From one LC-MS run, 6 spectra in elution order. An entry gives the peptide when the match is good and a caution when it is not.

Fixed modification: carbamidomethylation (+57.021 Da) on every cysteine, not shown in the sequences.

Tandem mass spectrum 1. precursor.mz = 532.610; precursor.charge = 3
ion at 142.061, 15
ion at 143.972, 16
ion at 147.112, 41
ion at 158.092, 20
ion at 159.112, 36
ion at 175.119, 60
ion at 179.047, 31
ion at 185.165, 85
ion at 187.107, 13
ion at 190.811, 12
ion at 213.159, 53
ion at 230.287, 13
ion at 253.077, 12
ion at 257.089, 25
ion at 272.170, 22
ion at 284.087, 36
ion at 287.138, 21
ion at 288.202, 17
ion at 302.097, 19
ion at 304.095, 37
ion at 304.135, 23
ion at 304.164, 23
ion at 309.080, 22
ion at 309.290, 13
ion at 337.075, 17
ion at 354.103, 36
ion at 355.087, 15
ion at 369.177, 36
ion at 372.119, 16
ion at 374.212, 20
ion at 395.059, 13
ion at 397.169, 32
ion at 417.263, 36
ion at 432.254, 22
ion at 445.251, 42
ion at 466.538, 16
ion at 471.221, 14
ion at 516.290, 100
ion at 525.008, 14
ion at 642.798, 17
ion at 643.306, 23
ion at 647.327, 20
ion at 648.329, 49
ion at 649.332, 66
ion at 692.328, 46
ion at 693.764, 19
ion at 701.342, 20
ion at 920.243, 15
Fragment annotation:
y1 +R: 175.119
y2 +E: 304.164
y10²⁺: 642.798
y11²⁺ +V: 692.328
b2 +VL: 213.159
y1-NH3: 158.092
y2-NH3: 287.138
a2: 185.165
y10²⁺ isotope: 643.306
First choice: VLVLDDTNHERER (confidence 0.60)
Precursor neutral mass: 1594.808 Da
Probably mixed in: EGDLMAAQAR [z=2] - b3 302.097, y3 374.212, y4 445.251, y5 516.290, y6 647.327

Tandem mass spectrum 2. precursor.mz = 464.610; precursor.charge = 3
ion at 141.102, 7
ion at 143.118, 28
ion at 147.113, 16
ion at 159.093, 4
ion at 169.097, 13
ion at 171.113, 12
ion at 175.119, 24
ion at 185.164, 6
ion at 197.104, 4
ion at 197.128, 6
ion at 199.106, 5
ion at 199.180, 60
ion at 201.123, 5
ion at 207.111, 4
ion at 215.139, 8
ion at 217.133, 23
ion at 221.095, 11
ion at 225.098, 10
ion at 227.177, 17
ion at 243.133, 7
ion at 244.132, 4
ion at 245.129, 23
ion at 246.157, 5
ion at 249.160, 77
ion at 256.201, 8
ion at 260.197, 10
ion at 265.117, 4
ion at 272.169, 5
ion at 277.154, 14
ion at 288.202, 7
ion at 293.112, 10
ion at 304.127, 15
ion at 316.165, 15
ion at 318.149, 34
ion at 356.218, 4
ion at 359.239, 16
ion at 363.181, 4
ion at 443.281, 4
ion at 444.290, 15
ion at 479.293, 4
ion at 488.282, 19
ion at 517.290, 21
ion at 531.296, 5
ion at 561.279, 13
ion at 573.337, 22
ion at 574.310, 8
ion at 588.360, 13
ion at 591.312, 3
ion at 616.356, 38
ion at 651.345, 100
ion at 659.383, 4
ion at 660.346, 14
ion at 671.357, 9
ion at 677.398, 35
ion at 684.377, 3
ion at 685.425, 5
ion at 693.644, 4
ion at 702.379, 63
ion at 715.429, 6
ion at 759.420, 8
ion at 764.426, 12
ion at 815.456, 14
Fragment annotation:
y1 +K: 147.113
y4 +FGK: 479.293
y6 +PT: 677.398
b4: 517.290
b5 +V: 616.356
b6 +V: 715.429
y6-H2O: 659.383
a5: 588.360
First choice: RFVNVVPTFGKK (confidence 0.70)
Precursor neutral mass: 1390.808 Da
Probably mixed in: YLYEIAR [z=2] - y1 175.119, y2 246.157, b2 277.154, y3 359.239, y4 488.282, y5 651.345, y6 764.426

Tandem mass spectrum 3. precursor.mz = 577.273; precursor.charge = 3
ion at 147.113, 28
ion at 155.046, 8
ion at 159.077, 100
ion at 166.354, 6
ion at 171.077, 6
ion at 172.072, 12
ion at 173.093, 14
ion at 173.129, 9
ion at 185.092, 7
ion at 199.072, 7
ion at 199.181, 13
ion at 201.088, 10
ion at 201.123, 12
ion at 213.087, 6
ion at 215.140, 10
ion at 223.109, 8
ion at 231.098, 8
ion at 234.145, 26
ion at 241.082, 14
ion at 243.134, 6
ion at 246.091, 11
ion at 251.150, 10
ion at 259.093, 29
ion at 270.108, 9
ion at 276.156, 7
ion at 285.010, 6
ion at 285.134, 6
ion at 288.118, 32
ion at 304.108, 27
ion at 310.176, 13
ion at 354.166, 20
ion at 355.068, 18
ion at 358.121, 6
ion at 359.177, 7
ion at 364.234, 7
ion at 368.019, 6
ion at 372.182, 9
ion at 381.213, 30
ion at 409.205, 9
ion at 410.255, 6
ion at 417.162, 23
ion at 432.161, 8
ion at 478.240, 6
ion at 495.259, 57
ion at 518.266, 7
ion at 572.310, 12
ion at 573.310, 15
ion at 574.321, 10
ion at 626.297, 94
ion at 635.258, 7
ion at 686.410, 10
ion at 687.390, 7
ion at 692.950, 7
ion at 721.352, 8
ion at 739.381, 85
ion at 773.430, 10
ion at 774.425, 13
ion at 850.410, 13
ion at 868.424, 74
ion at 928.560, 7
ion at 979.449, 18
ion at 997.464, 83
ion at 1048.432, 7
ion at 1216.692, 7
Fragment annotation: nothing assigned
First choice: unidentified
Precursor neutral mass: 1728.797 Da

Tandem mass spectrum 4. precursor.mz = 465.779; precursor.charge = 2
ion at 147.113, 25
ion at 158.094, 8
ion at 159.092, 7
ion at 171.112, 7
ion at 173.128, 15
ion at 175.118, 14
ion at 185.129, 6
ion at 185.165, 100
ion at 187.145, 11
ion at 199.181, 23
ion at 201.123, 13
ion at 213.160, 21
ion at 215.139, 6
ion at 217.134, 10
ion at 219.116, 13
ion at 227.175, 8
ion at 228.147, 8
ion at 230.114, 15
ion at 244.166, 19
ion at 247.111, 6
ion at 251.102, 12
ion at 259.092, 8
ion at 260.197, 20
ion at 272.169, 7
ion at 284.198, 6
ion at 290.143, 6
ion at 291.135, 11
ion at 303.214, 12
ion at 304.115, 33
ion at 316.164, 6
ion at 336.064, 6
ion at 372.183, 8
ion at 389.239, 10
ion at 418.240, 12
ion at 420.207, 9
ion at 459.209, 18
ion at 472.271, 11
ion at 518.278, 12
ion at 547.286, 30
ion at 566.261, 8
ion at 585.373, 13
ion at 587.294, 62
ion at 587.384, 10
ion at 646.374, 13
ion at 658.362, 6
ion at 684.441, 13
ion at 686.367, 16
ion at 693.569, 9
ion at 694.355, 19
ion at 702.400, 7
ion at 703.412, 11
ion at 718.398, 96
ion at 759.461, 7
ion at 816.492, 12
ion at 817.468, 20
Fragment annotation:
y1 +K: 147.113
y2 +L: 260.197
y3 +E: 389.239
y4 +E: 518.278
y6 +SL: 718.398
y7 +V: 817.468
b2 +LV: 213.160
a2: 185.165
internal SLEE: 459.209
First choice: LVSLEELK (confidence 0.90)
Precursor neutral mass: 929.543 Da

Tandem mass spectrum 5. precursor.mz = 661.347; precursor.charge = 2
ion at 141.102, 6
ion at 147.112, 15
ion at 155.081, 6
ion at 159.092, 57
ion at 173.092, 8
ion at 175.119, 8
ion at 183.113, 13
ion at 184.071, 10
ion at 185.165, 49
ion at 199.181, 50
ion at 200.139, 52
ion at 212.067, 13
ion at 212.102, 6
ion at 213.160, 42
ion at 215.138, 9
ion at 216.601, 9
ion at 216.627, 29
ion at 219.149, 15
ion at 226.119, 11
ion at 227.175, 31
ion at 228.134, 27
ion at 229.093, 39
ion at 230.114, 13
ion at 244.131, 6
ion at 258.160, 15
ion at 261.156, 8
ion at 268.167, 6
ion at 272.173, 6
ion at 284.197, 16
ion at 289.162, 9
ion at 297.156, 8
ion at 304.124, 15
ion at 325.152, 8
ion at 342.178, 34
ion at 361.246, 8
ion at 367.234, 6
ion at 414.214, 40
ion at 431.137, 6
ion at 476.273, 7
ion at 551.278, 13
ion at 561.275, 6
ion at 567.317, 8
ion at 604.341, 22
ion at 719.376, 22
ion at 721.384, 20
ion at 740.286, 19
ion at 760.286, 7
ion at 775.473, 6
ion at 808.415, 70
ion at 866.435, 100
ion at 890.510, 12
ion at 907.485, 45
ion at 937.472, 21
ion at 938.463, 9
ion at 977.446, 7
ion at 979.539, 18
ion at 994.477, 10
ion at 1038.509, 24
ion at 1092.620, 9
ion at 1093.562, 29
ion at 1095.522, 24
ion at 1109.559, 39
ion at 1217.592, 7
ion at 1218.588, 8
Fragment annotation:
y1 +K: 147.112
y2 +N: 261.156
y4 +NW: 561.275
y8: 994.477
y9 +T: 1095.522
b2 +LL: 227.175
y2-NH3: 244.131
y8-NH3: 977.446
a2: 199.181
W immonium: 159.092
First choice: LLTQGFTNWNK (confidence 0.65) / NLWVSGLSSTTR as its M+1 isotope (confidence 0.20)
Another sequence also explains some of the peaks.
Precursor neutral mass: 1320.679 Da
Probably mixed in: VLATAFDTTLGGR [z=2] - y1 175.119, b2 213.160, b3 284.197, y3 289.162, y6 604.341, y8 866.435, y9 937.472, y11 1109.559

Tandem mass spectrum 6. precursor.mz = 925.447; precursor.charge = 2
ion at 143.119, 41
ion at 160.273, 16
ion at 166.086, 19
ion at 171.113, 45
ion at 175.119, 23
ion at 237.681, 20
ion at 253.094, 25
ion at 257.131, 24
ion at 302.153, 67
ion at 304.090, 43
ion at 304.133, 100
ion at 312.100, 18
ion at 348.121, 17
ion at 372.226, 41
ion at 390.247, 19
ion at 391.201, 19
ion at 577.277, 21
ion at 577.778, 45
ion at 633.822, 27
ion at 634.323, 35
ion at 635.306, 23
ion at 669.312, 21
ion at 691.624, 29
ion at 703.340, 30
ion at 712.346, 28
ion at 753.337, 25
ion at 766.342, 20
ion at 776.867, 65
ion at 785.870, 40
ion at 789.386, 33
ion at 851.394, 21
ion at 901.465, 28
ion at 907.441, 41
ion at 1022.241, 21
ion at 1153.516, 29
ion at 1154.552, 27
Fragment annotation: nothing assigned
First choice: unassigned
Precursor neutral mass: 1848.879 Da

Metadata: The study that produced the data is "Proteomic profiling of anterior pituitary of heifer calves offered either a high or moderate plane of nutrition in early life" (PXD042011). Species sampled: Bos taurus. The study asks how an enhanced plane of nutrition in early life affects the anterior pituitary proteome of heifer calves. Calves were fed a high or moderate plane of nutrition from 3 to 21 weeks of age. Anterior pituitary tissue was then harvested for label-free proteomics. Recorded for this sample: material: anterior pituitary; treatment: high plane of nutrition; time: 21 weeks of age. For digestion, trypsin was used. MS2 spectra: HCD, acquired on Q Exactive HF.